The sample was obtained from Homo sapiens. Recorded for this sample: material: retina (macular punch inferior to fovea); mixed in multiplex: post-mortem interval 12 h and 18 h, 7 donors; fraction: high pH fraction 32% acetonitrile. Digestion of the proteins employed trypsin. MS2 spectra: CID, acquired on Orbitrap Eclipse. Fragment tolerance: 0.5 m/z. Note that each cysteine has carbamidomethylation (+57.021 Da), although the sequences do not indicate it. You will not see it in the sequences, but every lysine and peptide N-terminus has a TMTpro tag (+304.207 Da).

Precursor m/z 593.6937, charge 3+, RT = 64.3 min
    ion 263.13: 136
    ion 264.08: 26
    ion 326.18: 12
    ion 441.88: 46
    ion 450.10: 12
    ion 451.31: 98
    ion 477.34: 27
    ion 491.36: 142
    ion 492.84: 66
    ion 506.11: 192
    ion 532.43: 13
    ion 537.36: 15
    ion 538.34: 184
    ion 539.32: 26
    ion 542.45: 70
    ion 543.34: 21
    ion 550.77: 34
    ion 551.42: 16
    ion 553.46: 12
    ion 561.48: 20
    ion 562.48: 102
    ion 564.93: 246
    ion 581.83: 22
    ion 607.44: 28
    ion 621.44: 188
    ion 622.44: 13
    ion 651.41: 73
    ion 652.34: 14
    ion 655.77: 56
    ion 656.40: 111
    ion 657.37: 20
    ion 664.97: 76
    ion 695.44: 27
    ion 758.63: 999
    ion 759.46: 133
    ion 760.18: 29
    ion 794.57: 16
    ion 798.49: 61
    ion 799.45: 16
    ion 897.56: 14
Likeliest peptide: THLPEVFLSK
P(correct): 99%
Close rivals: none found
Molecular formula: C71[13C]14H137N15[15N]4O21
Calculated monoisotopic mass: 1778.0588 Da
Intensity explained: 46%
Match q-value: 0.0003
Neutral mass: 1778.059 Da
Order not fixed by the main ion series: T1-H2, P4-E5
What each peak is:
mz,ion
451.31,y1+
538.34,y2+
651.41,y3+
798.49,y4+
897.56,y5+
562.48,y7++
543.34,b2+
656.40,b3+
441.88,b5++
491.36,b6++
564.93,b7++
621.44,b8++
664.97,b9++
263.13,b2-H2O++
539.32,y2+ iso1
652.34,y3+ iso1
657.37,b3+ iso1
799.45,y4+ iso1